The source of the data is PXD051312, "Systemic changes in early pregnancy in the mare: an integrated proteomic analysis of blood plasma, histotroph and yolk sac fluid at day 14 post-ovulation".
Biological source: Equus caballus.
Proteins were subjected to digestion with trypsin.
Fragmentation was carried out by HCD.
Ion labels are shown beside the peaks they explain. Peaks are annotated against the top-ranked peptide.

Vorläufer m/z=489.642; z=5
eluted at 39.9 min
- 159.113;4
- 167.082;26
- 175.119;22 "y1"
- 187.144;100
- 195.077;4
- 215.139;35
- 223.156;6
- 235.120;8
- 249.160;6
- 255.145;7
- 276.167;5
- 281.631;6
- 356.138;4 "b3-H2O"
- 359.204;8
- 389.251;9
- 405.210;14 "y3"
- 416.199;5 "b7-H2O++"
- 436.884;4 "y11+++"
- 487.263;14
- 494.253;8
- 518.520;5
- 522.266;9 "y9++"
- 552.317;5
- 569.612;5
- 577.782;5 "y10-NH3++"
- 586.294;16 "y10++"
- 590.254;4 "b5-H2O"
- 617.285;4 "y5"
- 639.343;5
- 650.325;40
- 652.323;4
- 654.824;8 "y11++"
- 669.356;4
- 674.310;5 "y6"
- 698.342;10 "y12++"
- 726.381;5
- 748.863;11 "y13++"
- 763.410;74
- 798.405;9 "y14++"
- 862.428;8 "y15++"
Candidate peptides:
* QMNPHIQVTSHQNRVGPDTER	99%
Molecular formula: C100H162N36O34S
Monoisotopic mass: 2443.1775 Da
Explained intensity: 26%
Bond coverage: 11 of 20
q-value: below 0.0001
Source protein: Ubiquitin-like modifier-activating enzyme 1 (UBA1, A0A9L0SGW6)
Location: 498-518
Species: Equus caballus
Order not fixed by the main ion series: Q1-I6, N13-V15, P17-D18, T19-E20